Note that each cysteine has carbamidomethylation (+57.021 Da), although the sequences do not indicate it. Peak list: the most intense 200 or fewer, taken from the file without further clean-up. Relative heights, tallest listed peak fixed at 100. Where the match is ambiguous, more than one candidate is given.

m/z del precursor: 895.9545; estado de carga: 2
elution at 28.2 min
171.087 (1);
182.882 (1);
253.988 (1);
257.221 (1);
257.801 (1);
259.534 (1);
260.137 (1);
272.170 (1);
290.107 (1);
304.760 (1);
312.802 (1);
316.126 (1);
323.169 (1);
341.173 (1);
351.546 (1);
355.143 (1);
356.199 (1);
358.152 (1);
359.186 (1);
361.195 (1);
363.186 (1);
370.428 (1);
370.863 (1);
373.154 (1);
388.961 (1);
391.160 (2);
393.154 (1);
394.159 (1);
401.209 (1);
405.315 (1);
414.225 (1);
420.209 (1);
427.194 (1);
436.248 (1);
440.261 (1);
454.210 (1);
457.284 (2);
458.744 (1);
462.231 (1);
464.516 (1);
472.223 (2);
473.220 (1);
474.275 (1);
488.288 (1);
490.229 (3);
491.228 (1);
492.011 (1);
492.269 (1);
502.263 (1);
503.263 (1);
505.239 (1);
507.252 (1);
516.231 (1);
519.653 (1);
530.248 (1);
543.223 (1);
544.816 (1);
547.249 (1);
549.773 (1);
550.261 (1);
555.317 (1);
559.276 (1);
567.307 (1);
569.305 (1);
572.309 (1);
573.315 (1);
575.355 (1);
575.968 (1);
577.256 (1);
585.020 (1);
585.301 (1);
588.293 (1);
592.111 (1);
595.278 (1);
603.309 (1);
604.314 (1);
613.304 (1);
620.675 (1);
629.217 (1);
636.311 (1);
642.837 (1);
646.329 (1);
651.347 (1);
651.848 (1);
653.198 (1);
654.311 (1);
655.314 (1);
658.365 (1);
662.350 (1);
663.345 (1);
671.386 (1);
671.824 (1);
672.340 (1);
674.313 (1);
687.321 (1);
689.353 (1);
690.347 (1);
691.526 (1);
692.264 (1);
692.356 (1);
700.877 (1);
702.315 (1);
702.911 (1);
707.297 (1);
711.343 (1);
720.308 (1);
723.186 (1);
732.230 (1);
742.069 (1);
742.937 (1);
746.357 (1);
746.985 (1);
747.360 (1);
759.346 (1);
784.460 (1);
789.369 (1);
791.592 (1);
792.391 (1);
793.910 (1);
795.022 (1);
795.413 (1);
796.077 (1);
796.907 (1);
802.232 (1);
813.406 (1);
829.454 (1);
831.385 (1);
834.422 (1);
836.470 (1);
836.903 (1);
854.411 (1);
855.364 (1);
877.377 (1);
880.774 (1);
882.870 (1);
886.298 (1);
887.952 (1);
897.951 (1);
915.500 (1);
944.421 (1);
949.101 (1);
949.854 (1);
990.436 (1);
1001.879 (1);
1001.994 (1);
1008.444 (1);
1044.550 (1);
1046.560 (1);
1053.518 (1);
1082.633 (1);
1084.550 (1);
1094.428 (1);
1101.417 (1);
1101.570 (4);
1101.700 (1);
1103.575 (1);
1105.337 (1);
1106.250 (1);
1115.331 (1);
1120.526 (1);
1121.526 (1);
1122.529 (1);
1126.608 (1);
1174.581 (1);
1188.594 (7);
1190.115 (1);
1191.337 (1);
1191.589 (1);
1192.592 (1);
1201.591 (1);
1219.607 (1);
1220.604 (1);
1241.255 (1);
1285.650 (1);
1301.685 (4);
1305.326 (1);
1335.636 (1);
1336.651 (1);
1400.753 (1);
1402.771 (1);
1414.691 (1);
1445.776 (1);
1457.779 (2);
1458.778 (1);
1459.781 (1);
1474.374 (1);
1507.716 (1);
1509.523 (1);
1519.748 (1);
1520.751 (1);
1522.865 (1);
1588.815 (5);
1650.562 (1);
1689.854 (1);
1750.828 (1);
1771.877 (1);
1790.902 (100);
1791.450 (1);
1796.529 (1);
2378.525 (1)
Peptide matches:
- TTMGVISGEMLVDGKPR (0.99)
Mods: none; Protein: ABC transporter domain-containing protein (PDIGIT_LOCUS3732, A0A9W4U8C4); Precursor neutral mass: 1789.894 Da; Order not shown by the fragments: G14-K15, P16-R17
Ion assignments: 272.170 (y2) | 457.284 (y4) | 572.309 (y5) | 671.386 (y6) | 784.460 (y7) | 915.500 (y8) | 1044.550 (y9) | 1101.570 (y10) | 1188.594 (y11) | 1301.685 (y12) | 651.347 (y12++) | 1400.753 (y13) | 700.877 (y13++) | 1457.779 (y14) | 1588.815 (y15) | 1689.854 (y16) | 391.160 (b4) | 490.229 (b5) | 603.309 (b6) | 690.347 (b7) | 1120.526 (b11) | 1219.607 (b12) | 1519.748 (b15) | 440.261 (y4-NH3) | 1084.550 (y10-NH3) | 642.837 (y12-NH3++) | 692.356 (y13-NH3++) | 836.903 (y16-NH3++) | 316.126 (b3-H2O) | 373.154 (b4-H2O) | 472.223 (b5-H2O) | 585.301 (b6-H2O) | 672.340 (b7-H2O) | 1201.591 (b12-H2O) | 462.231 (a5) | 662.350 (a7) | 1790.902 (parent) | 491.228 (b5 M+1) | 573.315 (y5 M+1) | 604.314 (b6 M+1) | 1220.604 (b12 M+1) | 1458.778 (y14 M+1) | 1459.781 (y14 M+2) | 1520.751 (b15 M+1)

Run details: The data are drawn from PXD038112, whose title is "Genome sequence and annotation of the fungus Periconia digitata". The sample was taken from Periconia digitata. Conditions of this sample: strain: Y3 (CNCM I-4278); material: mycelium. Digestion of the proteins employed trypsin. Note that the instrument was timsTOF Pro.